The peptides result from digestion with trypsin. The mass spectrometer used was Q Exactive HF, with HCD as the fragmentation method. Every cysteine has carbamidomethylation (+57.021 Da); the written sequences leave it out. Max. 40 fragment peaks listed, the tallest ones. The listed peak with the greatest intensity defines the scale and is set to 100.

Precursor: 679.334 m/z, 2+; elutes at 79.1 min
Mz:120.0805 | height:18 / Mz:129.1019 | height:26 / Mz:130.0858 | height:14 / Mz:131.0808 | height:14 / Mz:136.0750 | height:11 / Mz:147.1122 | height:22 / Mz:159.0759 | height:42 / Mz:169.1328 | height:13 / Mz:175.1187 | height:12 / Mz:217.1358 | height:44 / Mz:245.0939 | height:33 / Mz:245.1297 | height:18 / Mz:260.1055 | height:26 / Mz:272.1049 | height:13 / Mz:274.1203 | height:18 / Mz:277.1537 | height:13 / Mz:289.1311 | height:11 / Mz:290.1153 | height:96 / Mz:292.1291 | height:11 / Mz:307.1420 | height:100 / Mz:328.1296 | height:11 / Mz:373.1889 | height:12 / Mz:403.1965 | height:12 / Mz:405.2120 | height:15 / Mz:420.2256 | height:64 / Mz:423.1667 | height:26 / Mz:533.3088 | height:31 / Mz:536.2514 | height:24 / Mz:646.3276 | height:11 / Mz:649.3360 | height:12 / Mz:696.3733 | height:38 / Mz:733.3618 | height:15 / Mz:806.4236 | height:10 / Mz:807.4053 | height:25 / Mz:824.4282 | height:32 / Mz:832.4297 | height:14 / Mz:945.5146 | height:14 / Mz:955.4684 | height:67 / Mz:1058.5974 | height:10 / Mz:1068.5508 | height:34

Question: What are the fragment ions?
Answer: y1-H2O at 129.1019 | y1-NH3 at 130.0858 | a2 at 131.0808 | imm(Y) at 136.0750 | y1 at 147.1122 | b2 at 159.0759 | ML-CO internal at 217.1358 | ML internal at 245.1297 | MQ internal at 260.1055 | b3-H2O at 272.1049 | LC internal at 274.1203 | YL internal at 277.1537 | y2-H2O at 289.1311 | b3 at 290.1153 | QY internal at 292.1291 | y2 at 307.1420 | LMQ internal at 373.1889 | b4 at 403.1965 | QYL internal at 405.2120 | y3 at 420.2256 | MQY internal at 423.1667 | y4 at 533.3088 | LMQY internal at 536.2514 | y5 at 696.3733 | y6-NH3 at 807.4053 | y6 at 824.4282 | y7 at 955.4684 | y8 at 1068.5508

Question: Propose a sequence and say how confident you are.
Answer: TGMLMQYLLCK
Confidence: confident

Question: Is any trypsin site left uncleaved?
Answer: There are none.